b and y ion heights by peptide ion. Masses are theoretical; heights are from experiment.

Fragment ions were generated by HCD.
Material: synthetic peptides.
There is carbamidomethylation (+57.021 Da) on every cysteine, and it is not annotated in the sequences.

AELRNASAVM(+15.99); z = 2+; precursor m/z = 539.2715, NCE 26
1. 166.053 | 1.00 = y(1)
2. 201.087 | 0.03 = b(2)
3. 265.122 | 0.30 = y(2)
4. 314.171 | 0.01 = b(3)
5. 328.180 | 0.01 = b(6)^2
6. 336.159 | 0.05 = y(3)
7. 371.696 | 0.01 = b(7)^2
8. 407.214 | 0.05 = b(8)^2
9. 423.191 | 0.03 = y(4)
10. 439.232 | 0.03 = y(8)^2
11. 456.749 | 0.03 = b(9)^2
12. 470.272 | 0.02 = b(4)
13. 494.228 | 0.01 = y(5)
14. 503.753 | 0.01 = y(9)^2
15. 584.315 | 0.01 = b(5)
16. 608.271 | 0.01 = y(6)
17. 655.352 | 0.05 = b(6)
18. 742.384 | 0.08 = b(7)
19. 764.372 | 0.02 = y(7)
20. 813.421 | 0.38 = b(8)
21. 877.456 | 0.03 = y(8)
22. 912.490 | 0.65 = b(9)
23. 1006.499 | 0.01 = y(9)

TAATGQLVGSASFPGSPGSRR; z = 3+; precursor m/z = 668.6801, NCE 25
1. 173.092 | 0.35 = b(2)
2. 175.119 | 0.04 = y(1)
3. 244.129 | 0.19 = b(3)
4. 286.667 | 0.01 = y(5)^2
5. 345.177 | 0.03 = b(4)
6. 358.694 | 0.01 = y(7)^2
7. 407.220 | 0.09 = y(8)^2
8. 480.754 | 0.03 = y(9)^2
9. 524.270 | 0.06 = y(10)^2
10. 631.815 | 0.03 = y(13)^2
11. 681.350 | 0.02 = y(14)^2
12. 813.433 | 0.03 = y(8)
13. 880.956 | 0.80 = y(18)^2
14. 916.474 | 1.00 = y(19)^2

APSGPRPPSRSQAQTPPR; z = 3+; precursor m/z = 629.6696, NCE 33
1. 169.097 | 0.25 = b(2)
2. 175.119 | 0.79 = y(1)
3. 256.129 | 0.12 = b(3)
4. 272.172 | 0.08 = y(2)
5. 313.151 | 0.08 = b(4)
6. 335.188 | 0.05 = y(6)^2
7. 369.224 | 0.29 = y(3)
8. 470.272 | 0.13 = y(4)
9. 502.275 | 0.27 = b(10)^2
10. 545.791 | 0.06 = b(11)^2
11. 566.305 | 0.42 = b(6)
12. 609.821 | 0.06 = b(12)^2
13. 612.826 | 0.09 = y(11)^2
14. 661.352 | 1.00 = y(12)^2
15. 669.368 | 0.22 = y(6)
16. 709.368 | 0.26 = b(14)^2
17. 759.892 | 0.63 = b(15)^2
18. 797.426 | 0.11 = y(7)
19. 808.419 | 0.34 = b(16)^2
20. 856.945 | 0.29 = b(17)^2
21. 884.458 | 0.22 = y(8)

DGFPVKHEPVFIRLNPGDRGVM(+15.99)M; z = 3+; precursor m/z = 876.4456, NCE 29
1. 150.058 | 0.04 = y(1)
2. 297.094 | 0.06 = y(2)
3. 320.124 | 0.18 = b(3)
4. 391.170 | 0.03 = y(7)^2
5. 417.177 | 0.15 = b(4)
6. 516.245 | 0.08 = b(5)
7. 609.285 | 0.09 = y(5)
8. 644.340 | 0.03 = b(6)
9. 761.912 | 0.08 = b(13)^2
10. 810.921 | 0.04 = y(14)^2
11. 818.454 | 0.07 = b(14)^2
12. 859.447 | 0.64 = y(15)^2
13. 910.442 | 0.13 = b(8)
14. 923.969 | 0.42 = y(16)^2
15. 992.498 | 1.00 = y(17)^2
16. 1010.026 | 0.12 = b(18)^2
17. 1056.546 | 0.35 = y(18)^2
18. 1106.080 | 0.12 = y(19)^2
19. 1106.563 | 0.15 = b(10)
20. 1154.606 | 0.23 = y(20)^2

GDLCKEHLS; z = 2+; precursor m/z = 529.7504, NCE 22
1. 173.056 | 0.01 = b(2)
2. 219.134 | 0.11 = y(2)
3. 286.140 | 0.03 = b(3)
4. 356.193 | 0.03 = y(3)
5. 387.184 | 0.05 = y(6)^2
6. 420.687 | 0.27 = b(7)^2
7. 443.726 | 0.39 = y(7)^2
8. 446.170 | 0.03 = b(4)
9. 477.229 | 1.00 = b(8)^2
10. 485.235 | 0.04 = y(4)
11. 501.240 | 0.04 = y(8)^2
12. 574.265 | 0.01 = b(5)
13. 613.330 | 0.06 = y(5)
14. 703.308 | 0.03 = b(6)
15. 773.361 | 0.08 = y(6)
16. 840.367 | 0.18 = b(7)
17. 886.445 | 0.02 = y(7)

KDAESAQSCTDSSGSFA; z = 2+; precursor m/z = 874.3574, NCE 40
1. 237.123 | 1.00 = y(2)
2. 244.129 | 0.50 = b(2)
3. 315.166 | 0.19 = b(3)
4. 381.177 | 0.09 = y(4)
5. 444.209 | 0.21 = b(4)
6. 531.241 | 0.20 = b(5)
7. 602.278 | 0.33 = b(6)
8. 730.337 | 0.51 = b(7)
9. 817.369 | 0.20 = b(8)
10. 977.399 | 0.10 = b(9)
11. 1193.474 | 0.12 = b(11)

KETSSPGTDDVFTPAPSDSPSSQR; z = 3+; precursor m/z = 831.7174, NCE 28
1. 175.119 | 0.04 = y(1)
2. 258.145 | 0.02 = b(2)
3. 287.651 | 0.02 = y(5)^2
4. 303.178 | 0.01 = y(2)
5. 359.193 | 0.03 = b(3)
6. 390.210 | 0.01 = y(3)
7. 446.225 | 0.03 = b(4)
8. 452.206 | 0.01 = b(9)^2
9. 480.723 | 1.00 = y(9)^2
10. 509.720 | 0.05 = b(10)^2
11. 516.241 | 0.10 = y(10)^2
12. 533.257 | 0.15 = b(5)
13. 559.254 | 0.08 = b(11)^2
14. 564.768 | 0.58 = y(11)^2
15. 574.294 | 0.19 = y(5)
16. 615.291 | 0.22 = y(12)^2
17. 630.309 | 0.01 = b(6)
18. 632.788 | 0.05 = b(12)^2
19. 661.326 | 0.25 = y(6)
20. 683.312 | 0.14 = b(13)^2
21. 687.331 | 0.02 = b(7)
22. 688.826 | 0.02 = y(13)^2
23. 731.838 | 0.03 = b(14)^2
24. 767.357 | 0.04 = b(15)^2
25. 776.353 | 0.12 = y(7)
26. 788.378 | 0.04 = b(8)
27. 863.385 | 0.11 = y(8)
28. 903.405 | 0.04 = b(9)
29. 960.429 | 0.84 = b(19)^2
30. 960.438 | 0.84 = y(9)
31. 980.948 | 0.02 = y(19)^2
32. 1018.432 | 0.16 = b(10)
33. 1031.475 | 0.13 = y(10)
34. 1117.501 | 0.25 = b(11)
35. 1118.504 | 0.12 = y(22)^2
36. 1128.528 | 0.79 = y(11)
37. 1229.576 | 0.09 = y(12)
38. 1264.569 | 0.13 = b(12)
39. 1365.617 | 0.27 = b(13)
40. 1376.644 | 0.04 = y(13)
41. 1533.707 | 0.07 = b(15)

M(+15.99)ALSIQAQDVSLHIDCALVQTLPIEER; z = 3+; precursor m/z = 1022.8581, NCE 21
1. 219.080 | 0.25 = b(2)
2. 332.164 | 0.44 = b(3)
3. 419.196 | 0.19 = b(4)
4. 643.341 | 1.00 = y(5)
5. 756.425 | 0.25 = y(6)
6. 857.473 | 0.19 = y(7)
7. 859.434 | 0.14 = b(8)
8. 935.445 | 0.21 = b(17)^2
9. 985.531 | 0.33 = y(8)
10. 1041.522 | 0.29 = b(19)^2
11. 1073.530 | 0.15 = b(10)
12. 1084.600 | 0.24 = y(9)
13. 1105.551 | 0.24 = b(20)^2
14. 1156.075 | 0.23 = b(21)^2
15. 1168.599 | 0.28 = y(20)^2
16. 1204.118 | 0.69 = y(21)^2
17. 1212.617 | 0.24 = b(22)^2
18. 1268.147 | 0.59 = y(22)^2
19. 1324.689 | 0.17 = y(23)^2
20. 1368.205 | 0.69 = y(24)^2
21. 1424.747 | 0.31 = y(25)^2